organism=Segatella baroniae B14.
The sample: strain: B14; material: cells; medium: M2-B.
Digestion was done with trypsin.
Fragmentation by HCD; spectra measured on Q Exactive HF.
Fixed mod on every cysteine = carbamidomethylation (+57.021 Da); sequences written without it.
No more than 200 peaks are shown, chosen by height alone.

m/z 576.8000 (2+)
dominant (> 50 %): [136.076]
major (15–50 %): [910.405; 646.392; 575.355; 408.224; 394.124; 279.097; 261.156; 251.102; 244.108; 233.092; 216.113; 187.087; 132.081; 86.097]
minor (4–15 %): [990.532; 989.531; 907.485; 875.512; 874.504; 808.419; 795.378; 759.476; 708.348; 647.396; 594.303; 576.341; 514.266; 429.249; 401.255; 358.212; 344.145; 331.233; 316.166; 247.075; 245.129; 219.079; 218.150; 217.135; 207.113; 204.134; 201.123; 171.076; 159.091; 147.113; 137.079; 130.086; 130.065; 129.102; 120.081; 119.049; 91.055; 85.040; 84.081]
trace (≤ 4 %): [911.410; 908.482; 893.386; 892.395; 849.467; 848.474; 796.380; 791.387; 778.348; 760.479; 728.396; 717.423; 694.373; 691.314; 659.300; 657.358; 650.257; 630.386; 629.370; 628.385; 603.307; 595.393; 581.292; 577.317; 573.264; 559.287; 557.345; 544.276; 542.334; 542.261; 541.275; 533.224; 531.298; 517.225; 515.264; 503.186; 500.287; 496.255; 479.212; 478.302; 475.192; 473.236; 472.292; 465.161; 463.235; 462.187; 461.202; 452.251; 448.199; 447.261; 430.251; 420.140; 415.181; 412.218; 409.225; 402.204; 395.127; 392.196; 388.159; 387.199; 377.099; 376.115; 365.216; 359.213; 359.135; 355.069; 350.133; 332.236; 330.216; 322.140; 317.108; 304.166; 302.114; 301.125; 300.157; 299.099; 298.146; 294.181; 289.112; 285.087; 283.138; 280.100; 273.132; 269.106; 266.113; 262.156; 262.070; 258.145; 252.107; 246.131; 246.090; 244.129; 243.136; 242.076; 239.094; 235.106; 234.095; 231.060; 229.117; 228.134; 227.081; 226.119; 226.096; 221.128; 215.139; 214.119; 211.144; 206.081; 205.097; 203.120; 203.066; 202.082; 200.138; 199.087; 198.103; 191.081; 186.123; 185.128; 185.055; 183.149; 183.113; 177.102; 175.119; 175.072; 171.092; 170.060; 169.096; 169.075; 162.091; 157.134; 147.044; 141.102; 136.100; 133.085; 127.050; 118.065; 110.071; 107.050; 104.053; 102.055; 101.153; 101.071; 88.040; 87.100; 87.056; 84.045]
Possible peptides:
#1 YDDLAPFLAK	0.99
Modifications: none
Chemical formula: C55H81N11O16
Bond coverage: 8 of 9
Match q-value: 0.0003
Source protein: GldN family protein (gldN, D8DU40)
Taxon: Segatella baroniae
Precursor neutral mass: 1151.585 Da
Residues whose order the peaks leave open: A5-P6
Assignments: 84.08: K-NH3 immonium; 86.10: L/I immonium; 87.10: L/I immonium isotope; 88.04: D immonium; 120.08: F immonium; 129.10: y1-H2O; 130.09: y1-NH3; 136.08: Y immonium; 137.08: Y immonium isotope; 147.11: y1; 200.14: y2-H2O; 201.12: y2-NH3; 218.15: y2; 251.10: a2; 252.11: a2 isotope; 279.10: b2; 280.10: b2 isotope; 300.16: int. DLA; 316.17: int. APF; 331.23: y3; 332.24: y3 isotope; 344.15: int. DDL; 358.21: int. PFL; 359.21: int. PFL isotope; 376.12: b3-H2O; 394.12: b3; 395.13: b3 isotope; 415.18: int. DDLA; 429.25: int. LAPF; 430.25: int. LAPF isotope; 478.30: y4; 629.37: y6-NH3; 646.39: y6; 647.40: y6 isotope; 759.48: y7; 760.48: y7 isotope; 874.50: y8; 875.51: y8 isotope; 989.53: y9; 990.53: y9 isotope
Probable second peptide in the scan: GWDSNWFGGK/2 at m/z 577.26, with 204.13: y2; 244.11: b2; 261.16: y3; 359.14: b3; 408.22: y4; 594.30: y5; 708.35: y6; 795.38: y7; 910.41: y8